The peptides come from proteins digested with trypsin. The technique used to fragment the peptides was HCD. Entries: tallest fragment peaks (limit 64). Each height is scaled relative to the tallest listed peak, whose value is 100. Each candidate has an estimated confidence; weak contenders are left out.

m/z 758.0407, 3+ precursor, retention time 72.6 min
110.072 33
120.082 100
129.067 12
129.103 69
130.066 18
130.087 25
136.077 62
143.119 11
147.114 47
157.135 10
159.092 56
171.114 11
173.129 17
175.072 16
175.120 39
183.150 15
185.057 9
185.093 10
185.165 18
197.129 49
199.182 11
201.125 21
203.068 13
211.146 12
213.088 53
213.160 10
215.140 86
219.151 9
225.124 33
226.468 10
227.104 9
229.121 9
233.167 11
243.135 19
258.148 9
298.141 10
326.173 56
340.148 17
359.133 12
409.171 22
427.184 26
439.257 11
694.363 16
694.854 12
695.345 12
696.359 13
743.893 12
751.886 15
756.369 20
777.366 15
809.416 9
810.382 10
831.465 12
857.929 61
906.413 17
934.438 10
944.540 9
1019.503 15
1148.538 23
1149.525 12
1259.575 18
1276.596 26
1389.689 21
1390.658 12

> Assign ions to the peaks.
* 129.10 = y1-H2O
* 130.09 = y1-NH3
* 147.11 = y1
* 215.14 = a2
* 225.12 = b2-H2O
* 243.14 = b2
* 258.15 = y2-H2O
* 326.17 = internal LPD
* 340.15 = b3-H2O
* 427.18 = b4-H2O
* 439.26 = internal LPDI
* 695.35 = y11^2
* 696.36 = internal PDIIQE
* 751.89 = y12^2
* 777.37 = y6
* 857.93 = y14^2
* 906.41 = y7
* 1019.50 = y8
* 1148.54 = y9
* 1259.58 = y10-NH3
* 1276.60 = y10
* 1389.69 = y11

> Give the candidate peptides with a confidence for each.
EIDSLPDIIQEIEKEDEEK [99%]

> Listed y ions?
y1, y6, y7, y8, y9, y10, y11, y12 and y14.

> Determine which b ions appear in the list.
b2.

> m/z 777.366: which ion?
m/z 777.366 is due to y6, that is, the last 6 residues (KEDEEK), charge 1+.

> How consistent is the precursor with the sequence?
With a calculated m/z of 758.0408, the error comes to -0.1 ppm.